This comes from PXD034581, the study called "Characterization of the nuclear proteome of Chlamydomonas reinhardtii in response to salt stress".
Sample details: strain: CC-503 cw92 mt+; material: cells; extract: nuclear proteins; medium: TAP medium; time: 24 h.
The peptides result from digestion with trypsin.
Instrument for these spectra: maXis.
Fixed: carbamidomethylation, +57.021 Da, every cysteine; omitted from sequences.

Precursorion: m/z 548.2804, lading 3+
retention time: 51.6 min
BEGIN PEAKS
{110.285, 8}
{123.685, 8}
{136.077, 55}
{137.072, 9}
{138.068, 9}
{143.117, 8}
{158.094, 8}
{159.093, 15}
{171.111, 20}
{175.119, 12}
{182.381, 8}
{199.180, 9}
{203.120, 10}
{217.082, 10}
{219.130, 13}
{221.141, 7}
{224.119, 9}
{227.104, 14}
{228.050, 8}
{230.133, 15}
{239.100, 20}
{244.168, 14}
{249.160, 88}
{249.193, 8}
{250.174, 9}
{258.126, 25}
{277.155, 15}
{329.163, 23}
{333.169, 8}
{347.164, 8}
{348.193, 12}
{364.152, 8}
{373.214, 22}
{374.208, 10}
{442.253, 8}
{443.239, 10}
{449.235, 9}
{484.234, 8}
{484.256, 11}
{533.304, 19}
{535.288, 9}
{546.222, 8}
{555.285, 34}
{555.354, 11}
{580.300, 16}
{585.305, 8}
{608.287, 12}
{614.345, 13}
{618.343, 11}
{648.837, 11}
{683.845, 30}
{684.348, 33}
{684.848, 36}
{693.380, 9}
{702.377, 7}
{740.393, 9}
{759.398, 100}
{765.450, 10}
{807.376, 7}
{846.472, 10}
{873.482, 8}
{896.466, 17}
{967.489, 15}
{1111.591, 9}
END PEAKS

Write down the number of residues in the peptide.
15 residues long.

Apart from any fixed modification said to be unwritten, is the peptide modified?
No, nothing to report.

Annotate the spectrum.
| m/z | ion |
|---|---|
| 136.077 | imm Y |
| 158.094 | y1-NH3 |
| 159.093 | imm W |
| 175.119 | y1 |
| 227.104 | internal-PE |
| 230.133 | y4-NH3²⁺ |
| 249.160 | a2 |
| 258.126 | internal-AW |
| 277.155 | b2 |
| 329.163 | internal-AWA |
| 348.193 | b3 |
| 484.256 | y9²⁺ |
| 533.304 | y5 |
| 555.285 | y11²⁺ |
| 683.845 | y13²⁺ |
| 684.348 | b13²⁺ |
| 684.848 | b13²⁺ M+1 |
| 740.393 | y14²⁺ |
| 759.398 | y7 |
| 896.466 | y8 |
| 967.489 | y9 |

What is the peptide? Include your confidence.
* YLAWAAAHPEGSLTR (almost certain)

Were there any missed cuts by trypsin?
It has none.

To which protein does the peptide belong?
Uncharacterized protein (CHLRE_11g482450v5, A0A2K3D8T4), residues 240 to 254.

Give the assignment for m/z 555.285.
Peak at m/z 555.285, assigned y11²⁺: the last 11 residues (AAAHPEGSLTR), charge 2+.

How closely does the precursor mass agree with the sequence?
Calc. m/z 548.2827, error -4.2 ppm.